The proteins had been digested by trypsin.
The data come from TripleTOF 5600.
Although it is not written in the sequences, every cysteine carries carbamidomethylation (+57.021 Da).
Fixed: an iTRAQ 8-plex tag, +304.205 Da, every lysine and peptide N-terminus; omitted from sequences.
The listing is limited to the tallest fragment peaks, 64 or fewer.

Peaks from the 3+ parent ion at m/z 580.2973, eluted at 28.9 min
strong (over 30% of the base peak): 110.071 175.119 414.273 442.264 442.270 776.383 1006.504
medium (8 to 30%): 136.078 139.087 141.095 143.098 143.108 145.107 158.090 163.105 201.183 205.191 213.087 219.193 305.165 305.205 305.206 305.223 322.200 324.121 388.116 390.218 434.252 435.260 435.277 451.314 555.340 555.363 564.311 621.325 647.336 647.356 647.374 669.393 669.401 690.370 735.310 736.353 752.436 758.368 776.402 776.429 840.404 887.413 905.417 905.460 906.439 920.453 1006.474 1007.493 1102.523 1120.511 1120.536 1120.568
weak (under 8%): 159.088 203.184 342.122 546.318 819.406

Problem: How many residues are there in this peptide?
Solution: Residue count: 11.

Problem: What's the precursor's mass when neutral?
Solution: From (m/z − 1.00728) × 3 we get 1737.870 Da.

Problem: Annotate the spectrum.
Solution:
ion	m/z
y1	175.119
y3	435.277
y4	564.311
y6	840.404
b1	442.270
b2	555.363
b3	669.401
y1-NH3	158.090
y2-NH3	305.165
y5-CH4SO	647.356
y9-CH4SO	1120.536
b4-H2O	752.436
a1	414.273
H immonium	110.071

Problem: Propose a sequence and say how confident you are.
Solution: HLNTEEM(+15.99)EIFR, high, 98%